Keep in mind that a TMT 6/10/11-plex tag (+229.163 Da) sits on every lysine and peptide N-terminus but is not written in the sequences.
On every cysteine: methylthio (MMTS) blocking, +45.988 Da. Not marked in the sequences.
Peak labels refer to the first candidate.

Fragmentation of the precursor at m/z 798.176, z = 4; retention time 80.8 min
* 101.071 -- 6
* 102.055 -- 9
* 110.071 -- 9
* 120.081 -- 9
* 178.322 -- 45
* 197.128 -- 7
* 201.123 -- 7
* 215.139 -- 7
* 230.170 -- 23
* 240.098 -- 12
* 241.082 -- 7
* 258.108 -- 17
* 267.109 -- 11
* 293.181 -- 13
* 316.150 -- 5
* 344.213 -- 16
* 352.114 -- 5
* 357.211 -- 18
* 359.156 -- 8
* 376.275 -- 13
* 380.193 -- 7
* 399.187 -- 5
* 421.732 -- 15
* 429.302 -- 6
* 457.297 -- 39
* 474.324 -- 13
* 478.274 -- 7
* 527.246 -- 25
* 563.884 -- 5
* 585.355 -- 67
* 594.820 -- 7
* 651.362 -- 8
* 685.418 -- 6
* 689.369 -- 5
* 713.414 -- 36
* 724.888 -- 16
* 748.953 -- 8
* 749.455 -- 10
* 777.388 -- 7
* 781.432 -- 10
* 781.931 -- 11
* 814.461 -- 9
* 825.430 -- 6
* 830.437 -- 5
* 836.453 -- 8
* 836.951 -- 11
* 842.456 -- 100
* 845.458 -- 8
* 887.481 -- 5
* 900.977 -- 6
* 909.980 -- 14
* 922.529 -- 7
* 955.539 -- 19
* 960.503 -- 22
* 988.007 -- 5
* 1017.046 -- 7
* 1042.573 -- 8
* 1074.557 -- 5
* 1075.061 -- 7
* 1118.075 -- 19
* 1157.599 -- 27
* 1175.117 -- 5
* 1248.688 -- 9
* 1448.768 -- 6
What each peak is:
imm Q 101.071
imm E 102.055
imm H 110.071
LT-H2O internal 197.128
IS internal 201.123
LT internal 215.139
tag ion 230.170
QE-H2O internal 240.098
QE internal 258.108
HE internal 267.109
ISD internal 316.150
b1 344.213
TEQ internal 359.156
y6-H2O++ 380.193
a2 429.302
b2 457.297
y4 527.246
b3 585.355
a4 685.418
y10++ 689.369
b4 713.414
y11++ 724.888
y6 777.388
y12++ 781.432
y12++ iso1 781.931
a5 814.461
b5-NH3 825.430
y13-H2O++ 836.453
y13-NH3++ 836.951
b5 842.456
y13++ 845.458
y14-H2O++ 900.977
y14++ 909.980
b6 955.539
y15++ 960.503
y16++ 1017.046
b7 1042.573
y17++ 1074.557
y17++ iso1 1075.061
y18++ 1118.075
b8 1157.599
y9 1248.688
y11 1448.768
Leading candidate: NLQQEISDLTEQIAEGGKHIHELE
How sure: secure, 99%
Theoretical neutral mass: 3188.6719 Da
Intensity explained: 76%
Peptide ends: one end was not made by the enzyme
Order not shown by the fragments: G16-K18, H19-I20, H21-E24

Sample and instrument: Species sampled: Mus musculus. Tissue proteins extracted, trypsin digested, TMT 10-plex labeled and pooled; acetyl-lysine immunoaffinity enrichment, then TiO2 phosphopeptide enrichment of flow-through; 2D nanoLC-MS/MS on Dionex UltiMate 3000 with Orbitrap Fusion Lumos, MS2 quantification. Conditions of this sample: strain: C57BL/6J; material: quadriceps muscle; extract: TiO2 phosphopeptide enrichment (acetyl-lysine flow-through); sex: male; mixed groups: young, aged, aged + Corylin, pooled reference. The enzyme used for digestion was trypsin. Recorded on Orbitrap Fusion Lumos.